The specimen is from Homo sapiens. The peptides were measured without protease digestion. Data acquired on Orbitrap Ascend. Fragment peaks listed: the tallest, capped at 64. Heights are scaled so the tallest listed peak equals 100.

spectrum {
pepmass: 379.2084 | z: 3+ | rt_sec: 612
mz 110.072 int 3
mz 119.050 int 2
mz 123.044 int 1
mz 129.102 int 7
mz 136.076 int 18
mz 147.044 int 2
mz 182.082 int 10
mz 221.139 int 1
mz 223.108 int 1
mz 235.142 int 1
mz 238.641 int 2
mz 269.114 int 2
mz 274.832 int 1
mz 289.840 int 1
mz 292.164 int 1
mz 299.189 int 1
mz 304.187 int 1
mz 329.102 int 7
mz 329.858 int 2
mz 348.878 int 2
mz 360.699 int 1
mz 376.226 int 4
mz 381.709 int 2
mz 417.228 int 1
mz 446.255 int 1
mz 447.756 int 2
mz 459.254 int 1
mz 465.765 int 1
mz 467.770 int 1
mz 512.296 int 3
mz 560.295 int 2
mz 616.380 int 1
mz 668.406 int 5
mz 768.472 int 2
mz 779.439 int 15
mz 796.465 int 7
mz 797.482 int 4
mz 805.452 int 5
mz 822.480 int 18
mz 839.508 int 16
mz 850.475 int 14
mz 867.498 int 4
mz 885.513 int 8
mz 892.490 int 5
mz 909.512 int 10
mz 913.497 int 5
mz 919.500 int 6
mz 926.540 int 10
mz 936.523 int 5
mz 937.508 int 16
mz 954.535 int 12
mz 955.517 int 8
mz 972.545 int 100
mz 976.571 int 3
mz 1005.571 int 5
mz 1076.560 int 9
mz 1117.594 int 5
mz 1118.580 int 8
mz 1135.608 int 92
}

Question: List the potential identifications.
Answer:
  RQRRAQASY 99%

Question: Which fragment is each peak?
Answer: 182.082 is y1 | 269.114 is y2 | 221.139 is b3++ | 299.189 is b4++ | 668.406 is b5 | 796.465 is b6 | 867.498 is b7 | 954.535 is b8 | 779.439 is b6-NH3 | 850.475 is b7-NH3 | 936.523 is b8-H2O | 937.508 is b8-NH3 | 768.472 is a6 | 839.508 is a7 | 926.540 is a8 | 1135.608 is precursor | 136.076 is Imm-Y